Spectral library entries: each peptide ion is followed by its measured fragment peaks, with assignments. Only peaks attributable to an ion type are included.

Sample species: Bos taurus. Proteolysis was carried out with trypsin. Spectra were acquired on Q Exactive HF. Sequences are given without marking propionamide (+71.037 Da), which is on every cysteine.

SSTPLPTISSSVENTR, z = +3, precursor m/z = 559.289
147.0760:20 "a2",157.0609:20 "b2-H2O",175.0705:19 "b2"
175.1190:46 "y1",181.0974:21 "internal-TP-H2O",183.1496:30 "internal-PL-CO"
187.1060:18 "internal-SV",199.1077:26 "internal-TP",201.1234:34 "internal-IS"
211.1446:21 "internal-PL",215.1388:31 "internal-TI",258.1078:51 "b3-H2O"
390.2091:39 "y3",519.2519:100 "y4",618.3192:41 "y5"
705.3474:67 "y6",792.3904:52 "y7",879.4165:82 "y8"
Match confidence: almost certain